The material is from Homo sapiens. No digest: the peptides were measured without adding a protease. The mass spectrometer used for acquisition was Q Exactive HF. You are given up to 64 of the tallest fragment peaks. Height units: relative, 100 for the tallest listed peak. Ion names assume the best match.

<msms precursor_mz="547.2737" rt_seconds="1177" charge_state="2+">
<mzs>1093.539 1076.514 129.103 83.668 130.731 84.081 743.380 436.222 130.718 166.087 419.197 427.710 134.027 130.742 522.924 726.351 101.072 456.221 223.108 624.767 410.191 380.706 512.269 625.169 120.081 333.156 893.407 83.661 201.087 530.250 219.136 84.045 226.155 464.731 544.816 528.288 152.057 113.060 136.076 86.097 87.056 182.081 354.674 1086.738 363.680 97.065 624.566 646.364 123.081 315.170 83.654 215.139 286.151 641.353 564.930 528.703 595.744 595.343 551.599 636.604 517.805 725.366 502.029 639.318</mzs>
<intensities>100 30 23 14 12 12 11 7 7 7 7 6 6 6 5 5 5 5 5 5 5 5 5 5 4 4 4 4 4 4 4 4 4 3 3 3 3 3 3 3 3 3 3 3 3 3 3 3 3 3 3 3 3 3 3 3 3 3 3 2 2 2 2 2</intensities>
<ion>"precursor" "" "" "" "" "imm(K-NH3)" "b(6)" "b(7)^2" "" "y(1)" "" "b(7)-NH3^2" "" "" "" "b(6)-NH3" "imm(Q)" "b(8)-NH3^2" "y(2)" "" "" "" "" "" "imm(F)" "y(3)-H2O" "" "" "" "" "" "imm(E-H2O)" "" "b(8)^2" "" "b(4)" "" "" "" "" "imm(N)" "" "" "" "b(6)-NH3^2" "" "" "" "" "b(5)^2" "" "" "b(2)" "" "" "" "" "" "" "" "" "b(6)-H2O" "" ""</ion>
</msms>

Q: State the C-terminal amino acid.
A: F (phenylalanine).

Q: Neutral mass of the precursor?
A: The value is 1092.533 Da, the product of (m/z − 1.00728) and 2.

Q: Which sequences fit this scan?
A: REKNTNQGF
Estimated confidence: 99%